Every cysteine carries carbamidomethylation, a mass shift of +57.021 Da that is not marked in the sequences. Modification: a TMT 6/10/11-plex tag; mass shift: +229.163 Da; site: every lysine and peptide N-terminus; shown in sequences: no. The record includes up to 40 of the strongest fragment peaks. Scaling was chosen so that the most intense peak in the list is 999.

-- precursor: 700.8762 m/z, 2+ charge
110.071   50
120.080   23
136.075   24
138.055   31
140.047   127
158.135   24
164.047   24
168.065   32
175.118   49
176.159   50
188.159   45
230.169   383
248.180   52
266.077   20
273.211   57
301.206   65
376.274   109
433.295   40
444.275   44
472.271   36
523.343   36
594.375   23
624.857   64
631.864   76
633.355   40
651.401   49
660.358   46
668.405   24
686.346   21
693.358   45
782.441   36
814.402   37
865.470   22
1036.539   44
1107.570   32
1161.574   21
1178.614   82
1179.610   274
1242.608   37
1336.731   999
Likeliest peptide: AGNM(+15.99)MGAFK 85%
Elemental formula: C55[13C]8H103N13[15N]2O16S2 | Error: +1.5 ppm | Intensity explained: 29% | Bonds covered: 7 of 8 | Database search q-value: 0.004 | Protein match: ShKT domain-containing protein (NEMVEDRAFT_v1g239871, A7RPY1) | Protein positions: 168-176 | Observed mass: 1399.738 Da | Stretches of unproven order: G2-N3
Annotation: 120.080 imm(F), 230.169 intact tag, 273.211 a1, 301.206 b1, 376.274 y1, 444.275 a3, 472.271 b3, 523.343 y2, 594.375 y3, 651.401 y4, 686.346 b5-CH4SO, 782.441 y5, 814.402 b7-CH4SO, 1036.539 y8-CH4SO

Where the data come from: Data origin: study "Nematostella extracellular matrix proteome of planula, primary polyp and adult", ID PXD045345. This sample is of Nematostella vectensis origin. Recorded for this sample: material: decellularized mesoglea (extracellular matrix). The digest was prepared with trypsin. The mass spectrometer was Q Exactive.